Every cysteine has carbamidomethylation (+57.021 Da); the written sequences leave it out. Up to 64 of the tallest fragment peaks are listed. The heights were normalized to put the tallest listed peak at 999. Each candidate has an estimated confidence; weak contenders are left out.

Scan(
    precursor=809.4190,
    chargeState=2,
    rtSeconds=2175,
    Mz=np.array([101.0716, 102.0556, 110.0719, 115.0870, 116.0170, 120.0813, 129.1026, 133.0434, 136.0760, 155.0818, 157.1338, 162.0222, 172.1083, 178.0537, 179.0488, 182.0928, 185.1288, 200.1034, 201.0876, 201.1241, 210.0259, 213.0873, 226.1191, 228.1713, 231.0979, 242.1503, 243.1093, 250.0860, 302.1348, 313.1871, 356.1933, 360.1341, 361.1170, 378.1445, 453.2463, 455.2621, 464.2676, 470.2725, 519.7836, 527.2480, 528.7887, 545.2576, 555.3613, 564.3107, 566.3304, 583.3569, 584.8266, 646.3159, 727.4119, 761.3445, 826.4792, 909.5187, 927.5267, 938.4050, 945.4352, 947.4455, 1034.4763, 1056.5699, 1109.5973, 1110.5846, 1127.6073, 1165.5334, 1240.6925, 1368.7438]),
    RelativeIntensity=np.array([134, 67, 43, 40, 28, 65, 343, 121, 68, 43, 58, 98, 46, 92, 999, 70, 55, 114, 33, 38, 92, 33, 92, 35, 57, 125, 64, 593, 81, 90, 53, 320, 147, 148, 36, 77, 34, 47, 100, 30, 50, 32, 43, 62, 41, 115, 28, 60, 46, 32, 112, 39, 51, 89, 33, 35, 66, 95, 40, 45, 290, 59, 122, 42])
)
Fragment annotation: 179.0488 is y1; 250.0860 is y2; 378.1445 is y3; 228.1713 is b2; 470.2725 is b4; 583.3569 is b5; 727.4119 is b7; 826.4792 is b8; 927.5267 is b9; 464.2676 is b9 2+; 1056.5699 is b10; 528.7887 is b10 2+; 1127.6073 is b11; 564.3107 is b11 2+; 1240.6925 is b12; 1368.7438 is b13; 360.1341 is y3-H2O; 361.1170 is y3-NH3; 453.2463 is b4-NH3; 566.3304 is b5-NH3; 909.5187 is b9-H2O; 455.2621 is b9-H2O 2+; 519.7836 is b10-H2O 2+; 1109.5973 is b11-H2O; 1110.5846 is b11-NH3; 555.3613 is a5; 157.1338 is internal AI-CO; 172.1083 is internal QA-CO; 185.1288 is internal AI; 200.1034 is internal QA; 201.0876 is internal EA; 201.1241 is internal VT; 213.0873 is internal TE-H2O; 231.0979 is internal TE; 242.1503 is internal QI; 243.1093 is internal NQ; 302.1348 is internal TEA; 313.1871 is internal AIQ; 356.1933 is internal NQI; 101.0716 is imm. Q; 102.0556 is imm. E; 133.0434 is imm. C(cam)
ID: KVNQIGSVTEAIQAC (confident)
Mods: only the fixed ones | Precursor mass error: +2.6 ppm | Backbone bonds with an ion: 11 of 14 | Neutral mass: 1616.823 Da | Order not shown by the fragments: K1-V2, N3-Q4, G6-S7

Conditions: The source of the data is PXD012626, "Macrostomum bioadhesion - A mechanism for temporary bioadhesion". Taxonomy: Macrostomum lignano. The sample: strain: DV1; material: tail tissue; extract: deglycosylated. Digestion: Lys-N. Fragmentation: HCD; instrument: Q Exactive.